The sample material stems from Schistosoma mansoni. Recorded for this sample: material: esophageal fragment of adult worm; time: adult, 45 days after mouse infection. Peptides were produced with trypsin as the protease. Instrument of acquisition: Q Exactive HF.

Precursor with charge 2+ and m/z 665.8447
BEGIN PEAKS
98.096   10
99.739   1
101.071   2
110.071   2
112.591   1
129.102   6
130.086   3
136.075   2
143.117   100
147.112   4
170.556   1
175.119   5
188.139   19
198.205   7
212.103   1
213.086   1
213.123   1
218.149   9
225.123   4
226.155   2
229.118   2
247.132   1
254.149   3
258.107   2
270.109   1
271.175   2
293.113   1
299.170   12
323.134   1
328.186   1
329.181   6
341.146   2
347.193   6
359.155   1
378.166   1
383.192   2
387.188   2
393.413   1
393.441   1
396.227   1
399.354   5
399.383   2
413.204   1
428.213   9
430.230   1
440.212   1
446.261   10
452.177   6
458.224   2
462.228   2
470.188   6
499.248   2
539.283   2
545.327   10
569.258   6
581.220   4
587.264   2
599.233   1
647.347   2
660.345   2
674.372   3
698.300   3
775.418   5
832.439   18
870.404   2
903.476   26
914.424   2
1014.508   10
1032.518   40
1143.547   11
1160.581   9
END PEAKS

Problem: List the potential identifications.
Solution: (+57.02)-IQEAGTEVVEAK (0.85) or anything else (0.15)

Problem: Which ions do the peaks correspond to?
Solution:
y1: 147.112
y2: 218.149
y3: 347.193
y4: 446.261
y5: 545.327
y6: 674.372
y7: 775.418
y8: 832.439
y9: 903.476
y10: 1032.518
y11: 1160.581
b2: 299.170
b3: 428.213
b4: 499.248
y1-H2O: 129.102
y1-NH3: 130.086
y3-H2O: 329.181
y10-H2O: 1014.508
y11-NH3: 1143.547
a1: 143.117
a2: 271.175
int EV: 229.118
int QE: 258.107
int EVV: 328.186
int EAGT: 359.155
int GTEV: 387.188
imm(Q): 101.071